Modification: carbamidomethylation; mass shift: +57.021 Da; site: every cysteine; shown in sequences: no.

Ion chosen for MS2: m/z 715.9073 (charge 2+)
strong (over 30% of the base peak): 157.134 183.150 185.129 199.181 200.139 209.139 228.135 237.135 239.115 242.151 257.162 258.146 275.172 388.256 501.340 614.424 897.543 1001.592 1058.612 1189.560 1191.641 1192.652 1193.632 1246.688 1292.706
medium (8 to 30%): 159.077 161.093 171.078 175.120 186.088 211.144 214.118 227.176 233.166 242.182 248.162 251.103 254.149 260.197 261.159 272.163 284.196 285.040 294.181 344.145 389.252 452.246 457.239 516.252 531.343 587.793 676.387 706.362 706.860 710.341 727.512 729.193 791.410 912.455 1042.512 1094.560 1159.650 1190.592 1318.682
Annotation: y2 275.172, y3 388.256, y4 501.340, y5 614.424, y6 727.512, y8 1001.592, y9 1058.612, y10 1159.650, y11 1246.688, b2 185.129, b3 272.163, y2-H2O 257.162, y2-NH3 258.146, b3-H2O 254.149, b9-H2O 912.455, a2 157.134
Top hit: IASTGCNLLIIQK
Confidence: 0.99
PTMs: only the fixed ones
Molecular formula: C62H111N17O19S
Mass error: +2.6 ppm
Explained intensity: 39%
Bond coverage: 9 of 12
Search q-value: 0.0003
Neutral mass: 1429.800 Da

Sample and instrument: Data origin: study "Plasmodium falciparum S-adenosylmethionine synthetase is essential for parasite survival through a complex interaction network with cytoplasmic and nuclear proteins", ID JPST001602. Sample conditions: organism: Plasmodium falciparum; strain: NF54; extract: streptavidin pull-down of biotinylated proteins; method: nanoLC-MS/MS Orbitrap Exploris 480 DDA positive mode. Digest: trypsin. These are HCD spectra.